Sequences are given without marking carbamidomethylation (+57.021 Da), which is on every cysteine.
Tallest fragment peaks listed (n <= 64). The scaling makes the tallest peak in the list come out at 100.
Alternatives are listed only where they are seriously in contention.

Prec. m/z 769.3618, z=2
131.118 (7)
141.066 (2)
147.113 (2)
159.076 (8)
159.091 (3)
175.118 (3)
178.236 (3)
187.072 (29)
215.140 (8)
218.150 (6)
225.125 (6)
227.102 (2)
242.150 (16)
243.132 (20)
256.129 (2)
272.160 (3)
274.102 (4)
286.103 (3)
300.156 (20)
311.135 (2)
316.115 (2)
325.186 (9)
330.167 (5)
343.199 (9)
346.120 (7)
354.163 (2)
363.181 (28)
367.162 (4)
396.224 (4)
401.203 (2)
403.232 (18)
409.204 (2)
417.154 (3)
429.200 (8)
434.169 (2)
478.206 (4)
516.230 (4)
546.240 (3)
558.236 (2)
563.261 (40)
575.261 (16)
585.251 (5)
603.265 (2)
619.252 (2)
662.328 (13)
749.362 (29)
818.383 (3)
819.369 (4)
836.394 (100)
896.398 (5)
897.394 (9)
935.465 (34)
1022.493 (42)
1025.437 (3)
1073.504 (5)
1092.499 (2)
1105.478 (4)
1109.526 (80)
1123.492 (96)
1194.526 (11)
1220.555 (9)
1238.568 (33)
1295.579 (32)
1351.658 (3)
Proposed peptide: GELESSVSSVCGQAK
Reliability: 0.99
Modifications: only the fixed ones | Formula: C61H104N18O26S | Matched intensity: 65% | Cleavages seen: 12 of 14 | Neutral mass: 1536.709 Da
Marked peaks: 147.113: y1; 218.150: y2; 403.232: y4; 563.261: y5; 662.328: y6; 749.362: y7; 836.394: y8; 935.465: y9; 1022.493: y10; 1109.526: y11; 1238.568: y12; 1351.658: y13; 187.072: b2; 300.156: b3; 429.200: b4; 516.230: b5; 603.265: b6; 546.240: y5-NH3; 818.383: y8-H2O; 819.369: y8-NH3; 1092.499: y11-NH3; 1220.555: y12-H2O; 585.251: b6-H2O; 159.076: a2; 272.160: a3; 401.203: a4; 215.140: int. EL-CO; 225.125: int. EL-H2O; 243.132: int. EL; 330.167: int. LES; 346.120: int. CGQ; 417.154: int. CGQA; 434.169: int. SSVC

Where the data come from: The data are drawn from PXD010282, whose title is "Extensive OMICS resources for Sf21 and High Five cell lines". Species in the dataset: Spodoptera frugiperda and Trichoplusia ni. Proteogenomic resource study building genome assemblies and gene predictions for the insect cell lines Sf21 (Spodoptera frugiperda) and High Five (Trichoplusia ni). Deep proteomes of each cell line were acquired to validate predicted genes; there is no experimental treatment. The sample: strain: High Five; material: cells; extract: tryptic peptides, high pH reversed-phase prefractionated; method: MaxQuant Andromeda peak list, HCD FTMS. Protein digestion was performed with trypsin. These are deconvoluted peaks, so an ion of higher charge, the precursor included, can appear at its 1+ m/z.